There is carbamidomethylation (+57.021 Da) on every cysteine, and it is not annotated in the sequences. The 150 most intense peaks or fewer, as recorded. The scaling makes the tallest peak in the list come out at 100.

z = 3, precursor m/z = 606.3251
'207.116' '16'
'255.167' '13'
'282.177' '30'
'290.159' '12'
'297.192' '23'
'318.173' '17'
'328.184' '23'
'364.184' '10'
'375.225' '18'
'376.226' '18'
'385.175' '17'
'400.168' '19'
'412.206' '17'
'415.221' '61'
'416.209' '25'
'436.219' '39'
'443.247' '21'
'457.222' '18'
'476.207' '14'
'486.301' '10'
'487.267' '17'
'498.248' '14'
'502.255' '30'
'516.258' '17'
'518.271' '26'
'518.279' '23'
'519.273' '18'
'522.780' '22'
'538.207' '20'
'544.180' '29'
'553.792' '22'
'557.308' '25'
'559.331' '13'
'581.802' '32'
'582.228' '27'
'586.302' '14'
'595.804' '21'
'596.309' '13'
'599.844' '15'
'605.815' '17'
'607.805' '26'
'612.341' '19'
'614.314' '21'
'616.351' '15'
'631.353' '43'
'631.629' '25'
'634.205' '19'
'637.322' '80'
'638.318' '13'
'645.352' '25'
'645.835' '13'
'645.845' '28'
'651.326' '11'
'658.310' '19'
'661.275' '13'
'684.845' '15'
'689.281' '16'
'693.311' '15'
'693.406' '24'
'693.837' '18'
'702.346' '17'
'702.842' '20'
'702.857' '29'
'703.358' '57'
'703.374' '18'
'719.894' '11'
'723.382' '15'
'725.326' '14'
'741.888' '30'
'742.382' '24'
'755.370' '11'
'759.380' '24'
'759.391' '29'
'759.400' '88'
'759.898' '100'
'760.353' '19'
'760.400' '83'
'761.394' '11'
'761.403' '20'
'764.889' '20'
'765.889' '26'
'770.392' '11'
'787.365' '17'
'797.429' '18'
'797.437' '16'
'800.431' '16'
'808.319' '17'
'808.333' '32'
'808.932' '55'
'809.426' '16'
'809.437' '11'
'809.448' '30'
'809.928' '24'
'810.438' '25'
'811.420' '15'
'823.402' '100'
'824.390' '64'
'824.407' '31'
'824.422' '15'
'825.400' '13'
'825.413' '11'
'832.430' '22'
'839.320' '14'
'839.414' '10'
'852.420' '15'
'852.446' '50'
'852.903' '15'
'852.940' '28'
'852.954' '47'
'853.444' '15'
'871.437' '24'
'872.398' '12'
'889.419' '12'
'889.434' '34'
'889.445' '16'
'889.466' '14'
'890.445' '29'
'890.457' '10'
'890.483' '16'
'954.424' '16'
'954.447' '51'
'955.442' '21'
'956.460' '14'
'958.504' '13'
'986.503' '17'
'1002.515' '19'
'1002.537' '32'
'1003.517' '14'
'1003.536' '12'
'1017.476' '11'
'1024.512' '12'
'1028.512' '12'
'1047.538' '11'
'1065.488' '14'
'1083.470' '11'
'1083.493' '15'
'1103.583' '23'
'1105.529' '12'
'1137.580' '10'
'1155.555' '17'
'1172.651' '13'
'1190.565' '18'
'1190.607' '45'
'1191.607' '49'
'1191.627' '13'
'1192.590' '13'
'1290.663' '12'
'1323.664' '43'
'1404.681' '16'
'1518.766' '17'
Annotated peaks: 518.271 y(4), 631.353 y(5), 889.445 y(7), 1002.515 y(8), 1103.583 y(9), 1190.607 y(10), 595.804 y(10)^2, 645.352 y(11)^2, 1404.681 y(12), 702.857 y(12)^2, 759.400 y(13)^2, 808.932 y(14)^2, 852.446 y(15)^2, 364.184 y(3)-NH3, 871.437 y(7)-H2O, 436.219 y(7)-H2O^2, 693.837 y(12)-H2O^2, 800.431 y(14)-NH3^2, 282.177 b(3)-H2O, 797.437 b(8)-H2O, 328.184 internal-VID, 415.221 internal-SVID, 519.273 y(4) M+1, 596.309 y(10)^2 M+1, 759.898 y(13)^2 M+1, 760.400 y(13)^2 M+2, 809.437 y(14)^2 M+1, 852.940 y(15)^2 M+1, 852.954 y(15)^2 M+1, 853.444 y(15)^2 M+2, 1003.517 y(8) M+1, 1191.607 y(10) M+1
Hits:
#1 ISVIDVSTLEEIHSFK | 99%
Mods: none
Chemical formula: C82H133N19O27
Precursor mass error: -4.6 ppm
Matched intensity: 31%
Bond coverage: 11 of 15
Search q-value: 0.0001
Stretches of unproven order: H13-K16

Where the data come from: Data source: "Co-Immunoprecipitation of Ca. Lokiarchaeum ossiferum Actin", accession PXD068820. Sample source (organism): Candidatus Lokiarchaeum ossiferum. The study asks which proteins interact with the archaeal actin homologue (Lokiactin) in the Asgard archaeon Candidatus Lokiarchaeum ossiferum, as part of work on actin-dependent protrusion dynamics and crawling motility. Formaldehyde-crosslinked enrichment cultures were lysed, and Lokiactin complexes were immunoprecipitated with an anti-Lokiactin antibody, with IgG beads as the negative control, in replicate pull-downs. Experimental condition: material: formaldehyde-crosslinked cell lysate; treatment: anti-Lokiactin antibody pull-down; extract: immunoprecipitation, on-bead digest. Digestion was done with trypsin. Instrument for these spectra: timsTOF HT.